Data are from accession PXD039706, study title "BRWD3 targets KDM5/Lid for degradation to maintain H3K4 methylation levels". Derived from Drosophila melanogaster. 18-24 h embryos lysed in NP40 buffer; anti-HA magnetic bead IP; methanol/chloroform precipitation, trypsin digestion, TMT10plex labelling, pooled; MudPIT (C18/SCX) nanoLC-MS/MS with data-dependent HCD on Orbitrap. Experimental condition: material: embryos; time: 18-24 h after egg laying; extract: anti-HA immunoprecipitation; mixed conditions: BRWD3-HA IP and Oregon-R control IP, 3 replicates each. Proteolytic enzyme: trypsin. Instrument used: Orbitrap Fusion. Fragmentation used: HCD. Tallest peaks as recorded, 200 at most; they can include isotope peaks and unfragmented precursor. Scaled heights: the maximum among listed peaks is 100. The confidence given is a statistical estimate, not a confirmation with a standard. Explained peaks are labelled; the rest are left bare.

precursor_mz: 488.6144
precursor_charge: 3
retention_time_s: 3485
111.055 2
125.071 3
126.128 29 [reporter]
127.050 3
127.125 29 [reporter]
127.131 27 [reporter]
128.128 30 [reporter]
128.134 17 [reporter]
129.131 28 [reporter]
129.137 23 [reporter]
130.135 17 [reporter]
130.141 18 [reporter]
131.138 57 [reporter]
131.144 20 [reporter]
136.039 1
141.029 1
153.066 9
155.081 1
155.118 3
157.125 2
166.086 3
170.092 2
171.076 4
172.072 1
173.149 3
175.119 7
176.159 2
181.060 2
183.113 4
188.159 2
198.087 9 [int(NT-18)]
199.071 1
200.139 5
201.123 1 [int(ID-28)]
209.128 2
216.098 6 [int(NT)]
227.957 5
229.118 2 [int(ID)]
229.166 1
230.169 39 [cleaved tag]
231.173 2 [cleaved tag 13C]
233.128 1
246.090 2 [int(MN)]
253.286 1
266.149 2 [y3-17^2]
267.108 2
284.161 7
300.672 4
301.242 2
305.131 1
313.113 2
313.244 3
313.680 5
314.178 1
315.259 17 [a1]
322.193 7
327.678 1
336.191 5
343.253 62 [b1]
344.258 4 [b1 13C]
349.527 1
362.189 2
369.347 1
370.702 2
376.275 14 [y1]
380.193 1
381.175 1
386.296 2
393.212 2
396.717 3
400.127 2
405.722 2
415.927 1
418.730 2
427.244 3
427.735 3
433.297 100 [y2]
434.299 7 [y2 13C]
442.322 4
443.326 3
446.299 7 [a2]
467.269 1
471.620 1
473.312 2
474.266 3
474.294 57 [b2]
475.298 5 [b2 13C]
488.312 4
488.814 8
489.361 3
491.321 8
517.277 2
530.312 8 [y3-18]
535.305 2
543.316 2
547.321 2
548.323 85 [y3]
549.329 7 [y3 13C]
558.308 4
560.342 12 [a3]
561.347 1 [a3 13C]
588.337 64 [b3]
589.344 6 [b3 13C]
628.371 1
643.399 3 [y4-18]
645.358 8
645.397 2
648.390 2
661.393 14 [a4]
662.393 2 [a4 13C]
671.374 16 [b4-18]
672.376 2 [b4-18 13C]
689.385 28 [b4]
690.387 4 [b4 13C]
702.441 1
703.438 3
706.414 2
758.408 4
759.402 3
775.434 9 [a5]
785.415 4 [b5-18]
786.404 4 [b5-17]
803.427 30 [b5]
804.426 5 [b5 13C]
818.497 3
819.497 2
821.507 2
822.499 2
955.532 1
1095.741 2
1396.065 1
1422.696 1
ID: (+229.16)-IMNTNIDGK(+229.16)
ID confidence: 99%
PTMs: a TMT 6/10/11-plex tag on the N-terminus and a TMT 6/10/11-plex tag on K9
Backbone bonds with an ion: 8 of 8
Neutral mass: 1462.821 Da
Stretches of unproven order: none